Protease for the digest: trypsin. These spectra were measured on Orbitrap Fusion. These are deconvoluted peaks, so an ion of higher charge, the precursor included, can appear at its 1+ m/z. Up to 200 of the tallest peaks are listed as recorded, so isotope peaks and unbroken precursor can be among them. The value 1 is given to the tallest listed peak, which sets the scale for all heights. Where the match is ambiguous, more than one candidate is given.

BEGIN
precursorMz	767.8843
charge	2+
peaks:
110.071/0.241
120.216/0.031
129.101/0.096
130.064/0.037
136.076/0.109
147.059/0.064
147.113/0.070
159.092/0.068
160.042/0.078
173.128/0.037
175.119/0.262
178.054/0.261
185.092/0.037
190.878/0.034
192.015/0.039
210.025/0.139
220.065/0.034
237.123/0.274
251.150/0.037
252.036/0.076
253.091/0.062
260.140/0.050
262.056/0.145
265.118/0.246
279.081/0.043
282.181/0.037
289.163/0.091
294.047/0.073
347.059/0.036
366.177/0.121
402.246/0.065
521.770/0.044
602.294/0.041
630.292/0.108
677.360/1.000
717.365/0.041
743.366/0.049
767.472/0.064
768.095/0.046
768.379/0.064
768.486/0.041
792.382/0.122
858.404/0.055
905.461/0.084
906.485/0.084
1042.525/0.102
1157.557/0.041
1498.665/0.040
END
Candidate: TYLDHLDPEYLR
Match probability: 0.99
Alternative assignments: nothing close
Chemical formula: C70H103N17O22; Calculated monoisotopic mass: 1533.7464 Da; Precursor error: +5.0 ppm
Matched peaks:
ion	m/z
y1+	175.12
y5+	677.36
y6+	792.38
y7+	905.46
y8+	1042.53
y8++	521.77
y9+	1157.56
y11++	717.37
b2+	265.12
b5+	630.29
b6+	743.37
b7+	858.40
a2+	237.12
a5+	602.29
int HL	251.15
int DH	253.09
int LDH	366.18
imm(H)	110.07
imm(Y)	136.08